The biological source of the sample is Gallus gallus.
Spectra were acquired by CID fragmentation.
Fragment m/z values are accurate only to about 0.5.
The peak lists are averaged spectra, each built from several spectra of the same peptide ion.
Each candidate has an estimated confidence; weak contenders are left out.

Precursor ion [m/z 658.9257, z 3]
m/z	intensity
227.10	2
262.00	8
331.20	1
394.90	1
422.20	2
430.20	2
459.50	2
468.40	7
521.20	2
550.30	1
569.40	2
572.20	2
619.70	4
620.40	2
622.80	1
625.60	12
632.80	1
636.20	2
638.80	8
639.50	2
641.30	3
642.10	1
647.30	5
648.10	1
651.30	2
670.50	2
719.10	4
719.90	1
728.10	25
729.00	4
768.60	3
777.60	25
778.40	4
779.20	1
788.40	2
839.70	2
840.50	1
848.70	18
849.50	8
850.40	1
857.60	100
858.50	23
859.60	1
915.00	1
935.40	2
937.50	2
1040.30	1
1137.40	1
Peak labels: y5+ at 651.30; y6+ at 788.40; y7++ at 468.40; y9++ at 569.40; y12++ at 728.10; y13++ at 777.60; y15++ at 937.50; y15+++ at 625.60; b3+ at 422.20; b5+ at 636.20; y14++ or b14++ at 857.60
Interpretation: TC(cam)C(cam)VDTTSDFHTC(cam)QDK
Estimated confidence: confident, 99%
Runners-up: none close
Calculated mass: 1973.7554 Da; Intensity explained: 58%; Species: Gallus gallus